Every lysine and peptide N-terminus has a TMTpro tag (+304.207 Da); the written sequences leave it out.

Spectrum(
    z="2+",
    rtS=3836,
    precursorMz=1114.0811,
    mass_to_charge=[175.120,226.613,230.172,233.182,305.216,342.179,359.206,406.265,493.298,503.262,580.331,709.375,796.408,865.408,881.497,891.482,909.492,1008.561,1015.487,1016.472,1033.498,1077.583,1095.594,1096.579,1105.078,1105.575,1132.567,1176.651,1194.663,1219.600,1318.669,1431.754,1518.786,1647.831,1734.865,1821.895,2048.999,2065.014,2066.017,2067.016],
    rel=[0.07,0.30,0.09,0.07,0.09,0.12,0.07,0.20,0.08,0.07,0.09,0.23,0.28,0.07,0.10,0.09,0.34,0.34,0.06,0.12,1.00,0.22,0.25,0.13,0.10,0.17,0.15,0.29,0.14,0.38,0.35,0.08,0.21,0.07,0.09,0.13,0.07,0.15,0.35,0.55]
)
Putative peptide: TSSESIVSVPASSTSGSPSR
Estimated confidence: 0.99
Also possible: none close
PTMs: only the fixed ones
Monoisotopic mass: 2226.1300 Da
Precursor error: +7.9 ppm
Matched intensity: 78%
Cleavages seen: 13 of 19
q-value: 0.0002
Organism: Mus musculus
Order not shown by the fragments: P10-A11, S12-S15, G16-S17, P18-S19
Annotated peaks:
- y1, 175.120
- intact tag, 305.216
- y3-NH3, 342.179
- y3, 359.206
- b1, 406.265
- b2, 493.298
- y5, 503.262
- b3, 580.331
- b4, 709.375
- b5, 796.408
- y9, 865.408
- a6, 881.497
- b6-H2O, 891.482
- b6, 909.492
- b7, 1008.561
- y11-H2O, 1015.487
- y11-NH3, 1016.472
- y11, 1033.498
- b8-H2O, 1077.583
- b8, 1095.594
- p-H2O++, 1105.078
- p-NH3++, 1105.575
- y12, 1132.567
- b9-H2O, 1176.651
- b9, 1194.663
- y13, 1219.600
- y14, 1318.669
- y15, 1431.754
- y16, 1518.786
- y17, 1647.831
- y18, 1734.865
- y19, 1821.895

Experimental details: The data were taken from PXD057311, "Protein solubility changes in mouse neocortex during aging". The sample was obtained from Mus musculus. Sample conditions: run type: fraction series; material: neocortex; fraction: basic pH fraction 54. Digest: trypsin. Spectra were recorded on Orbitrap Exploris 480 using HCD fragmentation.